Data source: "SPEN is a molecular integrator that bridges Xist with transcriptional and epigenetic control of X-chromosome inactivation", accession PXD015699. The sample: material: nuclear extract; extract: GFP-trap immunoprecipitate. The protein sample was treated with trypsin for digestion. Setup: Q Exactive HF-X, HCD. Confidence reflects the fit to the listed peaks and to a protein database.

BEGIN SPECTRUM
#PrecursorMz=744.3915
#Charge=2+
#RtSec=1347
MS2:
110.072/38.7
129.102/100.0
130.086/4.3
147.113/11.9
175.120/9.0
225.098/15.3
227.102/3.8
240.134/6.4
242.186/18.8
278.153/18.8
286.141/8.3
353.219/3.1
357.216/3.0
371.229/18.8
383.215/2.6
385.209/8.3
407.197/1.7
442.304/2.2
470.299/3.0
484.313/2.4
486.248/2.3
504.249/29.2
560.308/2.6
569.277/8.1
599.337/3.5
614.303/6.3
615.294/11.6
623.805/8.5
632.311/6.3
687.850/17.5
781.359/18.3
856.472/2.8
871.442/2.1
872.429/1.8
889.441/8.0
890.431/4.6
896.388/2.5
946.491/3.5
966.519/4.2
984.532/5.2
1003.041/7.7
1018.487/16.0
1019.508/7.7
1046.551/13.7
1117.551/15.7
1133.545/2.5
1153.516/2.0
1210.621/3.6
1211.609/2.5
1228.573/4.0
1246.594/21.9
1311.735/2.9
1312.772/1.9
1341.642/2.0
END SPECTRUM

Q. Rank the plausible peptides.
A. IKEVEEKQPEMK
ID confidence: 99%

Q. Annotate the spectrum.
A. 147.113: y1; 278.153: y2; 407.197: y3; 504.249: y4; 632.311: y5; 889.441: y7; 1018.487: y8; 1117.551: y9; 1246.594: y10; 623.805: y10++; 687.850: y11++; 242.186: b2; 371.229: b3; 470.299: b4; 599.337: b5; 856.472: b7; 984.532: b8; 1210.621: b10; 129.102: y1-H2O; 130.086: y1-NH3; 486.248: y4-H2O; 614.303: y5-H2O; 871.442: y7-H2O; 872.429: y7-NH3; 1228.573: y10-H2O; 615.294: y10-NH3++; 353.219: b3-H2O; 966.519: b8-H2O; 442.304: a4; 227.102: int. PE; 357.216: int. KEV